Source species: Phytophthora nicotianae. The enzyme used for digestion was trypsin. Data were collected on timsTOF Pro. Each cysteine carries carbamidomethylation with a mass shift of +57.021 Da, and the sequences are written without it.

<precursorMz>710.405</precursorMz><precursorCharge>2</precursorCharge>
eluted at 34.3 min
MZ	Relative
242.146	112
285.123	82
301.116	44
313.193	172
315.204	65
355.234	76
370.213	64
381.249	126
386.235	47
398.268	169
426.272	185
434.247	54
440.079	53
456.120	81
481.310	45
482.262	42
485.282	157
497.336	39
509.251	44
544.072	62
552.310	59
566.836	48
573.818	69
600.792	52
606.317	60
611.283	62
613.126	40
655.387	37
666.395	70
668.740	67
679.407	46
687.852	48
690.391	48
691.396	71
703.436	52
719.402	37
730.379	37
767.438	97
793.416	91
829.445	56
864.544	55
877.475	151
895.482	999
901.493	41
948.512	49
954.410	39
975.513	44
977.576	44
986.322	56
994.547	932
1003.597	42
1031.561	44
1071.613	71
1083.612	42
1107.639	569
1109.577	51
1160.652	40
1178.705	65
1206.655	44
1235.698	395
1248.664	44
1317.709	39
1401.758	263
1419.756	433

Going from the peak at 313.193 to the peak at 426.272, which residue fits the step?
Measured gap 113.079 versus residue mass 113.084: a match to leucine or isoleucine (L/I).

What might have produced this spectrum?
LAGALVETYLLEK
Certainty: secure, 99%

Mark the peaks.
242.146 b3 | 313.193 b4 | 426.272 b5 | 877.475 y7-H2O | 895.482 y7 | 994.547 y8 | 1031.561 b10 | 1107.639 y9 | 1160.652 y10-H2O | 1235.698 y11

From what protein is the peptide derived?
Myosin motor domain-containing protein (L916_09331, W2J0K3), residues 264 to 276 (not unique: other genes encoding it, 2).

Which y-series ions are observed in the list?
y7, y8, y9 and y11.

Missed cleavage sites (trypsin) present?
Zero missed sites.